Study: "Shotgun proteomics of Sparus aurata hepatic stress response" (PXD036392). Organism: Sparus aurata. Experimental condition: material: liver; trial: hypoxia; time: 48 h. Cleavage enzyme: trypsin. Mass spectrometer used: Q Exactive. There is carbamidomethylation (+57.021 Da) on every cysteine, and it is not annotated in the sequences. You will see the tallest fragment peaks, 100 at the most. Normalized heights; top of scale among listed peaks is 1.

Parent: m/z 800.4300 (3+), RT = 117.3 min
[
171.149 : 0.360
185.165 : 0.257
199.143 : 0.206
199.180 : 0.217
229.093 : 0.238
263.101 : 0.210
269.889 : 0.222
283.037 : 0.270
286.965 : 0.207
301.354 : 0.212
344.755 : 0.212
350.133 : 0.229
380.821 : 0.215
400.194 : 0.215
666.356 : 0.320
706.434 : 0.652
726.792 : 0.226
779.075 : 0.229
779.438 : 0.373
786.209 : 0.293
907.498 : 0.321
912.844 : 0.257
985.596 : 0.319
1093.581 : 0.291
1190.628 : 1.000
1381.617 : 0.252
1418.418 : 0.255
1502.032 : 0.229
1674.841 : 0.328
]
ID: VVGGNVAKPNSWPWQISLQYR, very likely, 90%
Modified residues: none | Formula: C111H167N31O29 | Mass error: +5.7 ppm | Intensity explained: 40% | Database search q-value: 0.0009 | Species: Sparus aurata | Precursor neutral mass: 2398.268 Da
What each peak is: 171.149 a2, 199.143 b2, 229.093 internal GGN, 666.356 y5, 779.438 y6, 907.498 y7, 1093.581 y8, 1190.628 y9, 1674.841 y13